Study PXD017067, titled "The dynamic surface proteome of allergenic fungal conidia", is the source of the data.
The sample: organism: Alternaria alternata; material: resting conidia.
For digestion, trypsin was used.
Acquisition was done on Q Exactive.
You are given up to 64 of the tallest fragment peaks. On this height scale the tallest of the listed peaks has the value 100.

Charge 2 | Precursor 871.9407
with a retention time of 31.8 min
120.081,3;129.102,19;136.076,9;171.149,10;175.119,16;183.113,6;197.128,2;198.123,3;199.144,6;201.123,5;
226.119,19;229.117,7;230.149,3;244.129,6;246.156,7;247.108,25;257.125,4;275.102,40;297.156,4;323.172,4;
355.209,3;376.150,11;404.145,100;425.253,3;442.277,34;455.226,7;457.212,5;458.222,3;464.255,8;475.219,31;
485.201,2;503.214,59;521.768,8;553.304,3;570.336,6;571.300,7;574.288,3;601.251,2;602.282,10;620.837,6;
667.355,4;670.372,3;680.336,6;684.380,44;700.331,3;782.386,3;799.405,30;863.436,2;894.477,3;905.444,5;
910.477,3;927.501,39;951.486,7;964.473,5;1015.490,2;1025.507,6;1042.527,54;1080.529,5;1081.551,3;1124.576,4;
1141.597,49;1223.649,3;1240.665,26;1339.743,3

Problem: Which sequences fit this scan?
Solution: (pyro)-QYEVVVDKDNQPVAR (confident, 99%)

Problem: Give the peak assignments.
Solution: [(175.119, "y1"), (246.156, "y2"), (442.277, "y4"), (570.336, "y5"), (684.380, "y6"), (799.405, "y7"), (927.501, "y8"), (464.255, "y8^2"), (1042.527, "y9"), (521.768, "y9^2"), (1141.597, "y10"), (571.300, "y10^2"), (1240.665, "y11"), (620.837, "y11^2"), (1339.743, "y12"), (670.372, "y12^2"), (275.102, "b2"), (404.145, "b3"), (503.214, "b4"), (602.282, "b5"), (425.253, "y4-NH3"), (553.304, "y5-NH3"), (667.355, "y6-NH3"), (782.386, "y7-NH3"), (910.477, "y8-NH3"), (1025.507, "y9-NH3"), (1124.576, "y10-NH3"), (1223.649, "y11-NH3"), (485.201, "b4-H2O"), (247.108, "a2"), (376.150, "a3"), (475.219, "a4"), (574.288, "a5"), (171.149, "internal VV-CO"), (197.128, "internal PV"), (198.123, "internal QP-CO"), (199.144, "internal VV"), (201.123, "internal EV-CO"), (226.119, "internal QP"), (229.117, "internal EV"), (244.129, "internal DK"), (458.222, "internal VDKD"), (136.076, "immonium Y")]

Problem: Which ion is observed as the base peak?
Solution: The ion observed at m/z 404.145 is b3. It represents the first 3 residues (QYE), charge 1+.

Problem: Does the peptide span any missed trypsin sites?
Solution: The missed-cleavage count is 1, with no cut after K8.